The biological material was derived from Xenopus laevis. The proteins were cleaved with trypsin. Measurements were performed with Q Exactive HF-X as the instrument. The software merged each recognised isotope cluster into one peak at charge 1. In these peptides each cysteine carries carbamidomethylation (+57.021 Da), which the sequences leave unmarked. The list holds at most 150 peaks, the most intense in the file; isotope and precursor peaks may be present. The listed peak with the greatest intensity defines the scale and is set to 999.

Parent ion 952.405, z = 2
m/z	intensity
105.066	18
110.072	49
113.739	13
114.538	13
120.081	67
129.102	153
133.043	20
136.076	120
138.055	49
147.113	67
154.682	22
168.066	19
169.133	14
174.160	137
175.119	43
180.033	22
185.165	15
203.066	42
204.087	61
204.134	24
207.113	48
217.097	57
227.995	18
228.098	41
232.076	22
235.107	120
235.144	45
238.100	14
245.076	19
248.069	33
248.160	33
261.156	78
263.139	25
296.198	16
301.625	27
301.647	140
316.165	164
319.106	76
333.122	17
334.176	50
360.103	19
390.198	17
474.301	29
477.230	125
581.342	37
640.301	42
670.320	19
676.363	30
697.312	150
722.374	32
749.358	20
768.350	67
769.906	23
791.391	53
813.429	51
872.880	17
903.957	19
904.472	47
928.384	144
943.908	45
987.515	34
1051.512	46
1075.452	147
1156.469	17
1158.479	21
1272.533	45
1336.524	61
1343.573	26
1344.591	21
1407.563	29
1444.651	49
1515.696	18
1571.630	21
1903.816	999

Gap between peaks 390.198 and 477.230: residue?
The peaks are 87.032 apart, matching serine (S) with residue mass 87.032.

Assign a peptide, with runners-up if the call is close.
FSVYANM(ox)FCAGYSEGGK [99%]

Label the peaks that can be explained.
{"120.081": "immonium F", "129.102": "y(1)-18", "133.043": "immonium C(cam)", "136.076": "immonium Y", "147.113": "y(1)", "204.134": "y(2)", "207.113": "a(2)", "217.097": "b(2)-18", "235.107": "b(2)", "261.156": "y(3)", "316.165": "b(3)-18", "333.122": "ANM(ox) internal", "334.176": "b(3)", "390.198": "y(4)", "477.230": "y(5)", "697.312": "y(7)", "768.350": "y(8)", "928.384": "y(9)", "1075.452": "y(10)", "1272.533": "y(12)-64", "1336.524": "y(12)", "1343.573": "y(13)-64", "1407.563": "y(13)"}

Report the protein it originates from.
Coagulation factor IX (f9.S, A4VCE8), residues 388 to 404; the same sequence is also encoded elsewhere (other genes: 1).

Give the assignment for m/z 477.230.
The signal at m/z 477.230 corresponds to y(5), namely the last 5 residues (SEGGK), charge 1+.